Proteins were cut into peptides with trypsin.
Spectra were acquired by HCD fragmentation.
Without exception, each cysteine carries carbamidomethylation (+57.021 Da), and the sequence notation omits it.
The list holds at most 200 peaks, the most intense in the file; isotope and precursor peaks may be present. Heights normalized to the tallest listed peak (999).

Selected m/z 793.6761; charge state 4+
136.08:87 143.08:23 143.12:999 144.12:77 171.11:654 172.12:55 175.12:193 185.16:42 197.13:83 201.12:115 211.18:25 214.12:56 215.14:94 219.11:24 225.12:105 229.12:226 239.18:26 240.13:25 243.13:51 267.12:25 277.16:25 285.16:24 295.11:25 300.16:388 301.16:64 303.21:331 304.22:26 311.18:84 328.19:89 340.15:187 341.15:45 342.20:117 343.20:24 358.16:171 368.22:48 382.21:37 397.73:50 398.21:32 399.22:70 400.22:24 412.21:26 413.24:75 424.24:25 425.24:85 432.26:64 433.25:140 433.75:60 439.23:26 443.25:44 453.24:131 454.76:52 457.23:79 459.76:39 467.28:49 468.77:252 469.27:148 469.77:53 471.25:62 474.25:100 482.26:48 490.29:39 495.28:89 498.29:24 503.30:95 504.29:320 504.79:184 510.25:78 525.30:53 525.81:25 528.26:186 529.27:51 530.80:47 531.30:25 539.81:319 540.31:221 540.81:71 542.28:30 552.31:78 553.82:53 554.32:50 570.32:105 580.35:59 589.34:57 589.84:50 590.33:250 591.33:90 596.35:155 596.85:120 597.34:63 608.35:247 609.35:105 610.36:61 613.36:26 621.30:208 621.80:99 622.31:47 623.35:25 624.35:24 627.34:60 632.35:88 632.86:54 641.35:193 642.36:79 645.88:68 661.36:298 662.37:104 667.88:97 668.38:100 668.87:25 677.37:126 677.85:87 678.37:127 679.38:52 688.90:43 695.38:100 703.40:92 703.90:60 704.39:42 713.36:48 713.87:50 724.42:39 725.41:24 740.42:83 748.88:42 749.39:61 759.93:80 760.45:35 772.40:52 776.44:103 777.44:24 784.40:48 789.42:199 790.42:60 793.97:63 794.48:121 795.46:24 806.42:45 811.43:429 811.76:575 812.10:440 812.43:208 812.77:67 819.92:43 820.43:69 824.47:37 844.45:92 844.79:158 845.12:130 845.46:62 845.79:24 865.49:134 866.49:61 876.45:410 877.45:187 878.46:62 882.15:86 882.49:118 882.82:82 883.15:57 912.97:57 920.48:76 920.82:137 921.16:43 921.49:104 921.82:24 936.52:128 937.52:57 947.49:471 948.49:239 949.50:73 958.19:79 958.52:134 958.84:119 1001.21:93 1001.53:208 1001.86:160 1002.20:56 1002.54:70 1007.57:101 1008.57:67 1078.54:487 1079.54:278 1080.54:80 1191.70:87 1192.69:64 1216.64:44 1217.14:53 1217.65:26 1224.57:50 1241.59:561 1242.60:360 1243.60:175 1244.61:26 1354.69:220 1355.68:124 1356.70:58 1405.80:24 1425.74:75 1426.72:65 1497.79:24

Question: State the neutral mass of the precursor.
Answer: Using (m/z − 1.00728) × 4, the mass is 3170.675 Da.

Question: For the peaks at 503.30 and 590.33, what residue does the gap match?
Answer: A residue mass of 87.03, that of serine (S), matches the observed gap of 87.03.

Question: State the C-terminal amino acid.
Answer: R = arginine.

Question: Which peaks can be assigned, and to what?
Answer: 143.12 = a2; 171.11 = b2; 811.76 = y24^3+ M+1; 1241.59 = y11; 1078.54 = y10; 947.49 = y9; 812.10 = y24^3+ M+2; 811.43 = y24^3+; 876.45 = y8; 300.16 = b3; 1242.60 = y11 M+1; 303.21 = y2; 661.36 = y6; 1079.54 = y10 M+1; 590.33 = y5; 608.35 = int PGRSPI; 948.49 = y9 M+1; 229.12 = int VE; 1354.69 = y12; 621.30 = y11^2+; 812.43 = y24^3+ M+3; 1001.53 = y29^3+ M+1; 789.42 = y7; 175.12 = y1; 641.35 = b6; 340.15 = int ELD-H2O; 877.45 = y8 M+1; 528.26 = b5; 1243.60 = y11 M+2; 358.16 = int ELD; 1001.86 = y29^3+ M+2; 844.79 = y25^3+ M+1; 920.82 = y27^3+ M+1; 958.52 = y28^3+ M+1; 865.49 = b18-NH3^2+; 845.12 = y25^3+ M+2; 1355.68 = y12 M+1; 882.49 = y26^3+ M+1; 342.20 = int VEL; 201.12 = int IS; 225.12 = int EL-H2O; 609.35 = int PGRSPI M+1; 662.37 = y6 M+1; 921.49 = y27^3+ M+3; 474.25 = y9^2+; 621.80 = y11^2+ M+1; 503.30 = y4; 215.14 = int EL-CO; 1001.21 = y29^3+; 844.45 = y25^3+; 591.33 = y5 M+1; 328.19 = int DLV; 677.85 = y12^2+; 136.08 = Imm-Y; 882.15 = y26^3+; 425.24 = int DLVP; 311.18 = int PGR; 740.42 = b7; 197.13 = int VP; 882.82 = y26^3+ M+2; 1080.54 = y10 M+2; 642.36 = b6 M+1; 457.23 = int VELD; 958.19 = y28^3+; 510.25 = b5-H2O; 144.12 = a2 M+1; 920.48 = y27^3+; 413.24 = b4; 949.50 = y9 M+2; 820.43 = y16^2+ M+1; 1426.72 = b29-NH3^2+; 432.26 = y3; 301.16 = b3 M+1; 845.46 = y25^3+ M+3; 878.46 = y8 M+2; 471.25 = int ELDL; 610.36 = int PGRSPI M+2; 790.42 = y7 M+1; 883.15 = y26^3+ M+3; 912.97 = y18^2+; 1002.20 = y29^3+ M+3; 214.12 = int AAA; 172.12 = b2 M+1; 1217.14 = y24^2+ M+1; 772.40 = y7-NH3; 243.13 = int EL; 529.27 = b5 M+1; 1224.57 = y11-NH3; 713.87 = y13^2+ M+1; 784.40 = y15^2+; 713.36 = y13^2+; 622.31 = y11^2+ M+2; 341.15 = int ELD-H2O M+1; 1216.64 = y24^2+; 819.92 = y16^2+; 921.16 = y27^3+ M+2; 748.88 = y14^2+; 398.21 = int PGRS; 304.22 = y2 M+1; 613.36 = a6; 1217.65 = y24^2+ M+2; 1244.61 = y11 M+3; 295.11 = int YM; 277.16 = int IY; 623.35 = b6-H2O; 525.81 = b10^2+; 267.12 = int YM-CO; 343.20 = int VEL M+1; 285.16 = int AAAA; 143.08 = int AA

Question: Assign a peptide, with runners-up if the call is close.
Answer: AVELDLVPGRSPISVAAAAIYMASQASAEKR
Confidence: 0.99

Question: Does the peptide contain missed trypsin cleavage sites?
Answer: 2 left uncut: after R10 and K30.

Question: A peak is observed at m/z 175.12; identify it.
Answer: m/z 175.12 is labelled y1, which refers to the last residue (R), charge 1+.

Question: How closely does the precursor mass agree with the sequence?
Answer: The mass error is -0.2 ppm, as the calculated m/z is 793.6762.

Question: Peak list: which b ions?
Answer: b2, b3, b4, b5, b6, b7 and b10.